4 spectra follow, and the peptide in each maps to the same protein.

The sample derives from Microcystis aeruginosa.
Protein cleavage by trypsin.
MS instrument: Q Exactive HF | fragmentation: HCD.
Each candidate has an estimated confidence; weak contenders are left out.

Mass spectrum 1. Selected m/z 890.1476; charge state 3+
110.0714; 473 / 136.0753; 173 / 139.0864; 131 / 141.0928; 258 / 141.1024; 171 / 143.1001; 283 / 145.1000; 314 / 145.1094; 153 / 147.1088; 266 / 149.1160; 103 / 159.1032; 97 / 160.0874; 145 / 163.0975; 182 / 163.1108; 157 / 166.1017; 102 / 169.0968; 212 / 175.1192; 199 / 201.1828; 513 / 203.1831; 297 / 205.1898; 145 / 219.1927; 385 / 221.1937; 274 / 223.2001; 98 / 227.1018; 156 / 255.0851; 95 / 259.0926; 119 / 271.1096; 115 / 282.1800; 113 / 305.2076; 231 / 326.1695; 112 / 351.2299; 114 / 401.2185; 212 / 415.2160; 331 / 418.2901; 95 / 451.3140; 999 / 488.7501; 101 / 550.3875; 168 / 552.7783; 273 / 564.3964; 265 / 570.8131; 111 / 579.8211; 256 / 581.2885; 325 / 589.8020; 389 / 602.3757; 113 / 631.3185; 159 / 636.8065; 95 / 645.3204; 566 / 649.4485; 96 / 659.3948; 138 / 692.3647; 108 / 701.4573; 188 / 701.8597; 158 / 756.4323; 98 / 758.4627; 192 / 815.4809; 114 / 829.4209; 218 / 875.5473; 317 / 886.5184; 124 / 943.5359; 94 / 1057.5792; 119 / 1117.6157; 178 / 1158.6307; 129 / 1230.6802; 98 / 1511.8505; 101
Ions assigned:
- 451.31: y1
- 645.32: b9++
- 110.07: imm H
- 415.22: b5++
- 581.29: b8++
- 875.55: y5
- 552.78: b7++
- 829.42: b5
- 136.08: imm Y
- 550.39: y2
- 701.86: b10++
- 326.17: internal PEV
- 692.36: b4
- 488.75: b6++
- 649.45: y3
- 636.81: b9-NH3++
Call: [iTRAQ8plex]-C[Carbamidomethyl]LGGHFQGQLIYDPEVVK[iTRAQ8plex]
Probability: 0.98

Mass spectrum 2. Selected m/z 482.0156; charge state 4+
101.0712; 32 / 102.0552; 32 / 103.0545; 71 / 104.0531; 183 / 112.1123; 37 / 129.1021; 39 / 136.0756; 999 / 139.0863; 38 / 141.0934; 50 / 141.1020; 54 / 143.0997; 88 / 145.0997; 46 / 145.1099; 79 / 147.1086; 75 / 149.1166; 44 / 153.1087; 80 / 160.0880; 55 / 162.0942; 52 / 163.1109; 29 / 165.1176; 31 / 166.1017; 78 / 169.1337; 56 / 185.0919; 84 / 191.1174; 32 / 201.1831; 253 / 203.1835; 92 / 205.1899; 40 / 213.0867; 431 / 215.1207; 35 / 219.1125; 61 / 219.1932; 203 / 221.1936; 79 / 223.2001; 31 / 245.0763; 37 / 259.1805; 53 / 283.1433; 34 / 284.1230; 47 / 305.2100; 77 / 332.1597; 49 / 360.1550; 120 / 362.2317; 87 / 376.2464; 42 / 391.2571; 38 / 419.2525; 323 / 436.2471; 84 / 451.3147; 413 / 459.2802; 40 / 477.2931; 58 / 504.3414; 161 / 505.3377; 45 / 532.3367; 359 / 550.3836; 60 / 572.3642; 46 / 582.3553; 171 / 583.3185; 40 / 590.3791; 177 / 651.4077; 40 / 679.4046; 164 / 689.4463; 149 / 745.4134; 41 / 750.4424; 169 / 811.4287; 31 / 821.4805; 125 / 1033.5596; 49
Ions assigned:
- 136.08: imm Y
- 213.09: internal PD
- 451.31: y1
- 532.34: b3
- 419.25: b2
- 104.05: imm M
- 582.36: y2
- 750.44: b5
- 679.40: b4
- 504.34: a3
- 821.48: b6
- 360.16: internal PDF
- 362.23: b1
- 185.09: internal PD-CO
- 305.21: intact tag
- 219.11: internal FA
- 1033.56: b8
- 284.12: internal APD
- 745.41: y3
- 651.41: a4
- 391.26: a2
- 191.12: internal FA-CO
Call: [iTRAQ8plex]-GGLFAAPDFYMK[iTRAQ8plex]
Probability: 0.99

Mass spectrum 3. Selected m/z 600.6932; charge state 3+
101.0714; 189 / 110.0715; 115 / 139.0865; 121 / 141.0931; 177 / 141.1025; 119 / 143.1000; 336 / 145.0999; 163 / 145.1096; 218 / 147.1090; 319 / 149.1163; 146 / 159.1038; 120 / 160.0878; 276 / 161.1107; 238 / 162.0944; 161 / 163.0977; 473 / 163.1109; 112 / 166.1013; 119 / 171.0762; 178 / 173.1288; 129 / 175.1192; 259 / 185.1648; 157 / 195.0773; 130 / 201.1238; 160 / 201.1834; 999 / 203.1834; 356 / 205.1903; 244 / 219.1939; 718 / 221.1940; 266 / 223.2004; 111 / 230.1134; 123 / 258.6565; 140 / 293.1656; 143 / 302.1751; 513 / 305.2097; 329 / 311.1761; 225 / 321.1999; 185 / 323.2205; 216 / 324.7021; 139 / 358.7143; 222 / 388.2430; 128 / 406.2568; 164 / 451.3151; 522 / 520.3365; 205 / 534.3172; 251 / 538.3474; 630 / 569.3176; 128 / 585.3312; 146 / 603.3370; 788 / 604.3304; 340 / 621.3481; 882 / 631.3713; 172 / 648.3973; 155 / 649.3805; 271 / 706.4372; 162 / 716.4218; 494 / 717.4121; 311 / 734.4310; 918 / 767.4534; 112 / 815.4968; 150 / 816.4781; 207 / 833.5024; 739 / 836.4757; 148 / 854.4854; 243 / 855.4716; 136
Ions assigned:
- 734.43: b4
- 621.35: b3
- 603.34: b3-H2O
- 833.50: b5
- 538.35: y2
- 451.32: y1
- 716.42: b4-H2O
- 305.21: intact tag
- 717.41: b4-NH3
- 649.38: y3-NH3
- 534.32: b2
- 854.49: y5
- 816.48: b5-NH3
- 520.34: y2-H2O
- 101.07: imm Q
- 406.26: b1
- 706.44: a4
- 201.12: internal SL
- 648.40: y3-H2O
- 815.50: b5-H2O
- 836.48: y5-H2O
- 324.70: y3-H2O++
- 173.13: internal SL-CO
- 230.11: internal TQ
- 767.45: y4
Call: [iTRAQ8plex]-TQSLVISTQSK[iTRAQ8plex]
Probability: 0.99

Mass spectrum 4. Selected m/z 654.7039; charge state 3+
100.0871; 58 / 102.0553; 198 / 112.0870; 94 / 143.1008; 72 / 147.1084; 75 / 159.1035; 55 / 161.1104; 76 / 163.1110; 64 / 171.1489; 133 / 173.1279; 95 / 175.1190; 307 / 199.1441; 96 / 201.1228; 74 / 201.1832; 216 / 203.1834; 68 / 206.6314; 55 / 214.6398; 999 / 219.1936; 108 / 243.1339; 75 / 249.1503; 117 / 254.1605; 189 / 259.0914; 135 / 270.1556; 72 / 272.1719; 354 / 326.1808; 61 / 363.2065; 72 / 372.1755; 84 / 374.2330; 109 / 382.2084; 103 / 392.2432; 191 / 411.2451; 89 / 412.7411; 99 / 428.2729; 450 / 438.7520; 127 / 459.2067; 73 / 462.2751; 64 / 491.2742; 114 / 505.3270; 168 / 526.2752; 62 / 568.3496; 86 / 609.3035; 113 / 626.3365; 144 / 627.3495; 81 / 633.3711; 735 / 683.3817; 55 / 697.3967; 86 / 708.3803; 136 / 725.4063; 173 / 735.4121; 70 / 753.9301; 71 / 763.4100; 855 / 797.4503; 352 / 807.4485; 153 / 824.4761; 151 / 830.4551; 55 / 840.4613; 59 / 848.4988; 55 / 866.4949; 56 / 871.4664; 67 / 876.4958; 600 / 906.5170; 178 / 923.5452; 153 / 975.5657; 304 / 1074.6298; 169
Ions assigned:
- 214.64: y3++
- 763.41: b4
- 633.37: parent-CH4SO+++
- 876.50: b5
- 428.27: y3
- 272.17: y2
- 175.12: y1
- 975.57: b6
- 102.06: imm E
- 392.24: b1
- 254.16: y2-H2O
- 725.41: y6-CH4SO
- 1074.63: b7
- 505.33: b2
- 923.55: y8-CH4SO
- 824.48: y7-CH4SO
- 626.34: y5-CH4SO
- 259.09: internal EE
- 171.15: internal VV-CO
- 199.14: internal VV
- 112.09: imm R-NH3
- 411.25: y3-NH3
- 372.18: internal IEE
- 243.13: internal IE
- 526.28: y4-NH3
- 848.50: a5
Call: [iTRAQ8plex]-SIEELVVVVM[Oxidation]DRPR
Probability: 0.99

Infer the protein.
D-fructose 1,6-bisphosphatase class 2/sedoheptulose 1,7-bisphosphatase (MAE_30020, B0JKN5).

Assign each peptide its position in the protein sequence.
GGLFAAPDFYMK (122-133), SIEELVVVVMDRPR (165-178), CLGGHFQGQLIYDPEVVK (235-252), TQSLVISTQSK (315-325).

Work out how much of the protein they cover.
55 of 345 residues (16%).